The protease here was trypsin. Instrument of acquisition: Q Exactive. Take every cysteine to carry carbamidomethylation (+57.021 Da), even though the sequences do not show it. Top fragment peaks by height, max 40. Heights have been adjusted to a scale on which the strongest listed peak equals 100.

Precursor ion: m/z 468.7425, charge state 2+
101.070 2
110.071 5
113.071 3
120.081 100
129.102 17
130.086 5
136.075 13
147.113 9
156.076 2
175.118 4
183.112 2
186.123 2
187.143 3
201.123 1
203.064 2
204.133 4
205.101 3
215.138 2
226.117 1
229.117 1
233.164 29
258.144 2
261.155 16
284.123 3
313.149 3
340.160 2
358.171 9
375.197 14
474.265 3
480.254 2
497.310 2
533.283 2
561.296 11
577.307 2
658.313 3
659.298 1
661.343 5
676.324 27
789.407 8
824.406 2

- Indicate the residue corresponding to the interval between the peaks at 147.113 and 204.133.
  The gap amounts to 57.020; the matching residue is glycine (G) at residue mass 57.021.

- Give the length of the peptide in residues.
  Residue count: 9.

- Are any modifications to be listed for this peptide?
  No, nothing to report.

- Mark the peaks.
  120.08 [immonium F] | 129.10 [y1-H2O] | 130.09 [y1-NH3] | 147.11 [y1] | 186.12 [y2-H2O] | 201.12 [internal LD-CO] | 203.06 [internal DS] | 204.13 [y2] | 229.12 [internal LD] | 233.16 [a2] | 261.16 [b2] | 358.17 [b3-H2O] | 375.20 [y4] | 474.27 [y5] | 561.30 [y6] | 658.31 [b6-H2O] | 659.30 [b6-NH3] | 676.32 [b6] | 789.41 [y8]

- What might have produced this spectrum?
  FLDSVNGGK
Probability correct: 0.99